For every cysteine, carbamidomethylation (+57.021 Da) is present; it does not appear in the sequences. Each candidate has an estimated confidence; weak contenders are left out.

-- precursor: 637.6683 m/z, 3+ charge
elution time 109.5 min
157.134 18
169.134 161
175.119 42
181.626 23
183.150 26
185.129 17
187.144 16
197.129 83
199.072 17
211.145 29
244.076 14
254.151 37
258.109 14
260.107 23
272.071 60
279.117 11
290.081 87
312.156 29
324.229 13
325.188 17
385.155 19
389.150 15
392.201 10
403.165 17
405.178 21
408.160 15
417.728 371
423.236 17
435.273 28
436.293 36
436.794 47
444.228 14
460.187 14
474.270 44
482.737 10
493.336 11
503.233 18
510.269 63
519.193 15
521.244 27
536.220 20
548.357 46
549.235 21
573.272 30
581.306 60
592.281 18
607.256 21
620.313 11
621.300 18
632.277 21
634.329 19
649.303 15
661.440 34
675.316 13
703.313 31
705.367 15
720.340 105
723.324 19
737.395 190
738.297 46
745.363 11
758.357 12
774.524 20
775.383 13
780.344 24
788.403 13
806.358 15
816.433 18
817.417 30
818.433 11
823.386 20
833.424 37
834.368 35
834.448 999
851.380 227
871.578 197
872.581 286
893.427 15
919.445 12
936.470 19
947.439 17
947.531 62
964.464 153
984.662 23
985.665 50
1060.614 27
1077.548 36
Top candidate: LAMQEFMILPVGASTFR
Confidence: almost certain
Other candidates: none found
Modified residues: none
Theoretical neutral mass: 1909.9794 Da
Error: +1.9 ppm
Share of listed intensity explained: 68%
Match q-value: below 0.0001
Observed mass: 1909.983 Da
Assignments:
157.134	a2
169.134	internal PV-CO
175.119	y1
183.150	internal LP-CO
185.129	b2
197.129	internal PV
211.145	internal LP
254.151	internal PVG
258.109	internal QE
260.107	internal MQ
279.117	internal FM
324.229	internal ILP
325.188	internal PVGA
389.150	internal MQE
392.201	internal FMI
405.178	internal QEF
408.160	internal EFM
417.728	y8++
423.236	y3
444.228	b4
460.187	internal AMQE
474.270	y9++
510.269	y4
521.244	internal EFMI
536.220	internal MQEF
573.272	b5
581.306	y5
620.313	y6-H2O
621.300	y6-NH3
703.313	b6-NH3
720.340	b6
737.395	y7
816.433	y8-H2O
817.417	y8-NH3
823.386	a7
834.448	y8
851.380	b7
936.470	a8
947.439	b8-NH3
947.531	y9
964.464	b8
1060.614	y10
1077.548	b9
Probable second peptide in the scan: ECLPLIIFLR/2 at m/z 637.37, with b2 290.081, b3 403.165, y3 435.273, y4 548.357, y5 661.440, y6 774.524, y7 871.578, y8 984.662

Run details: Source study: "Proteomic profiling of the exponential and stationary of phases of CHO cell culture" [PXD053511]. The analysed material came from Cricetulus griseus. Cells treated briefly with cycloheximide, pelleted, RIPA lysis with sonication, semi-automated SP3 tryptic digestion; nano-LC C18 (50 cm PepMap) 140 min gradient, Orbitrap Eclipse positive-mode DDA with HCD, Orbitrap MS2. Sample details: strain: CHO-K1GS (non-antibody producing); material: cell pellet; medium: CD FortiCHO with 4 mM L-glutamine; treatment: cycloheximide before harvest; dose: 100 µg/ml for 5 min; time: 96 h (exponential phase). Digested with trypsin. The measurements used Orbitrap Eclipse as the mass spectrometer and HCD for fragmentation.